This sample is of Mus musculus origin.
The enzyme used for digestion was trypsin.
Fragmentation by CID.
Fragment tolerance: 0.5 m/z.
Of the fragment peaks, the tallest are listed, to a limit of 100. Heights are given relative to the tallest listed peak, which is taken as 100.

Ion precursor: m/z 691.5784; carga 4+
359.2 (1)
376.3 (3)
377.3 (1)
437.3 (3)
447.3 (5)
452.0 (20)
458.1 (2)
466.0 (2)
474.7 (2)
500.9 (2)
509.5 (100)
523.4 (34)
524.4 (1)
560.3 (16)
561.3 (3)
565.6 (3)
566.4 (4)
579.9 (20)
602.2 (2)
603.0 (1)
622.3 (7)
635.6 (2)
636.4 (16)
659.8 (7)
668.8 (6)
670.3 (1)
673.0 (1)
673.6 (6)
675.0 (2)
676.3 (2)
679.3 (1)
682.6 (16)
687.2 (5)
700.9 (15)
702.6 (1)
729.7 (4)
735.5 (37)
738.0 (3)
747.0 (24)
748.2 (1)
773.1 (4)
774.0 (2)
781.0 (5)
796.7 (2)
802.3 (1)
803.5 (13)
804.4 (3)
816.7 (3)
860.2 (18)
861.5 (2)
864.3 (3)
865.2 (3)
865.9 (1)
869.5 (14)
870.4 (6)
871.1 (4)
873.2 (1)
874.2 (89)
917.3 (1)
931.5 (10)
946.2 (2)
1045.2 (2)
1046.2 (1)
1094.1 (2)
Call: [TMT6plex]-EC[Carbamidomethyl]C[Carbamidomethyl]H[Carbamidomethyl]GDLLEC[Carbamidomethyl]ADDRADLAK[TMT6plex], fair, 70%
Observed mass: 2762.284 Da
Marked peaks: 509.5 y7++, 874.2 b12++, 735.5 b16+++, 523.4 b6++, 747.0 y11++, 579.9 b7++, 452.0 y6++, 860.2 y13++, 682.6 y10++, 636.4 b8++, 560.3 y3, 700.9 b9++, 803.5 y12++, 931.5 b13++, 447.3 y2, 781.0 b10++, 561.3 y3 M+1, 437.3 b4++, 376.3 y1, 946.2 y15++